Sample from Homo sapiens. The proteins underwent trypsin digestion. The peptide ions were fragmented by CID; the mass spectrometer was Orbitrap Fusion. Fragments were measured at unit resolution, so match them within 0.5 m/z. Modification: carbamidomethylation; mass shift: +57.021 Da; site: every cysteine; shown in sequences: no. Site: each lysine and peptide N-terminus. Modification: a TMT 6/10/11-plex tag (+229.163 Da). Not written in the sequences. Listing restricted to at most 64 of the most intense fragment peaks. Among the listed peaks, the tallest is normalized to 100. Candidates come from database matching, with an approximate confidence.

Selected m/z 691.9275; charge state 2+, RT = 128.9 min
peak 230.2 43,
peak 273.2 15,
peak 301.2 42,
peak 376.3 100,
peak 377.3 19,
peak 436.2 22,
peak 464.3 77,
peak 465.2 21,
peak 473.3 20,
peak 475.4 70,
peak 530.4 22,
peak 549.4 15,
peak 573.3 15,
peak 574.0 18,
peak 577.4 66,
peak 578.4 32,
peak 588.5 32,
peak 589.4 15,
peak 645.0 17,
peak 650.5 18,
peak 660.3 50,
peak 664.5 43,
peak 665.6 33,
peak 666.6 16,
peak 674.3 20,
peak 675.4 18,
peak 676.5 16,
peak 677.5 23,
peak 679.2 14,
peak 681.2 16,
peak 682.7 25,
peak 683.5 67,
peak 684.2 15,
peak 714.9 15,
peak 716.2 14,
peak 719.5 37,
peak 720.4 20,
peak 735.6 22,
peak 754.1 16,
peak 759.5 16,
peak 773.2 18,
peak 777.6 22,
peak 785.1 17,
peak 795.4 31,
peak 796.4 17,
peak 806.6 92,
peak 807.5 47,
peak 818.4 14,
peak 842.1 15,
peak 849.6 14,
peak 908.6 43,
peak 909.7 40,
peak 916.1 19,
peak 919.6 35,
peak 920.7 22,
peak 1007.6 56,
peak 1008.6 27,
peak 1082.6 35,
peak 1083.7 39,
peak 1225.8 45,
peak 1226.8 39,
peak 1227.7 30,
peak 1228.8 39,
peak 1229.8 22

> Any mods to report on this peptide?
No, there is none to report.

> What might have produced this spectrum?
AYISMIVK
Chance of being right: 99%

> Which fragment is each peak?
273.2 [a1] | 301.2 [b1] | 376.3 [y1] | 377.3 [y1 M+1] | 436.2 [a2] | 464.3 [b2] | 465.2 [b2 M+1] | 475.4 [y2] | 549.4 [a3] | 577.4 [b3] | 578.4 [b3 M+1] | 588.5 [y3] | 589.4 [y3 M+1] | 664.5 [b4] | 719.5 [y4] | 720.4 [y4 M+1] | 795.4 [b5] | 796.4 [b5 M+1] | 806.6 [y5] | 807.5 [y5 M+1] | 908.6 [b6] | 919.6 [y6] | 920.7 [y6 M+1] | 1007.6 [b7] | 1008.6 [b7 M+1] | 1082.6 [y7]

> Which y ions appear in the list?
y1, y2, y3, y4, y5, y6 and y7.